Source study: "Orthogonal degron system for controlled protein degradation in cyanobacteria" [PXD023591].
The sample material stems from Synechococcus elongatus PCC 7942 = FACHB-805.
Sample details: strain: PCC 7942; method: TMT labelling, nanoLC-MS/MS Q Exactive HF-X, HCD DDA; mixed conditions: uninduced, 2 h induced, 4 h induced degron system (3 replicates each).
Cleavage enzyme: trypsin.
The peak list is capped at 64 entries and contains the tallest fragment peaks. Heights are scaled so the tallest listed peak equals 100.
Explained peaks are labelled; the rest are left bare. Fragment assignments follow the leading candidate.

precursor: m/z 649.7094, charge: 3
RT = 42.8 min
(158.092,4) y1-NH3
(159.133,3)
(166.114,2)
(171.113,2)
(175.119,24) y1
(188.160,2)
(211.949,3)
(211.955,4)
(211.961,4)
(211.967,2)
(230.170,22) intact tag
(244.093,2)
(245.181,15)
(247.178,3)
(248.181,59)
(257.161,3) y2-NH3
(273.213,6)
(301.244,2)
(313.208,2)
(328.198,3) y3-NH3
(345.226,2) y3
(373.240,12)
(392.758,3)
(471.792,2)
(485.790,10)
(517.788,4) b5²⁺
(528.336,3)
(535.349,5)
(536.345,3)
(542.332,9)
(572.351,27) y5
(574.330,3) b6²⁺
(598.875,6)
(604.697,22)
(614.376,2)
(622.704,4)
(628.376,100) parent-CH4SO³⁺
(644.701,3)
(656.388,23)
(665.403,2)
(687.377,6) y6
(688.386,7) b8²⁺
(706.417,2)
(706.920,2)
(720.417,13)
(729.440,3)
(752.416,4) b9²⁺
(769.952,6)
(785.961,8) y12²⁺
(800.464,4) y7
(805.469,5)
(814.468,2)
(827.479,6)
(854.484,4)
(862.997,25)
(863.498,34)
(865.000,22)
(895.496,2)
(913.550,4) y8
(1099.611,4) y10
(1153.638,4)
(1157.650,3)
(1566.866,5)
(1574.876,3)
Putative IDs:
1. [TMT6plex]-M[Oxidation]NK[TMT6plex]GELIDQVAVR, very high, 99%
Mods: a TMT 6/10/11-plex tag on the N-terminus, oxidation on M1 and a TMT 6/10/11-plex tag on K3
Error: +2.0 ppm
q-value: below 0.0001
From protein: Bacterial nucleoid protein Hbs (Synpcc7942_2248, Q31KZ1)
Species: Synechococcus elongatus
Order not fixed by the main ion series: N2-K3, G4-E5, A11-V12